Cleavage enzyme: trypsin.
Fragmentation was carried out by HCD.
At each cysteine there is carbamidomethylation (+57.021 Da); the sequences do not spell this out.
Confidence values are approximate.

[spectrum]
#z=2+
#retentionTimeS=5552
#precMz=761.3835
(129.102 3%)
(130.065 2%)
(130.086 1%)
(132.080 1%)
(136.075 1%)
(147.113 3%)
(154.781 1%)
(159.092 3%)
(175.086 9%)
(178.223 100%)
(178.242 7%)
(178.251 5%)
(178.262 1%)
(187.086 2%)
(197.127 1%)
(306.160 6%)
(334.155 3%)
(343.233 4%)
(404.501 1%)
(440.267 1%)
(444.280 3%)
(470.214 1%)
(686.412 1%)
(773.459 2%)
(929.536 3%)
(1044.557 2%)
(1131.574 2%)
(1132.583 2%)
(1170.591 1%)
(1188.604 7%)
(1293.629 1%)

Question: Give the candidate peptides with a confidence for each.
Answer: FWGSDGVSLETPVK
How sure: 99%
Also possible: none close

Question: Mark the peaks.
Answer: {"1188.604": "y12", "306.160": "a2", "343.233": "y3", "929.536": "y9", "159.092": "imm(W)", "129.102": "y1-H2O", "444.280": "y4", "147.113": "y1", "334.155": "b2", "1044.557": "y10", "1132.583": "y11 isotope", "1131.574": "y11", "1170.591": "y12-H2O", "686.412": "y6", "130.086": "y1-NH3"}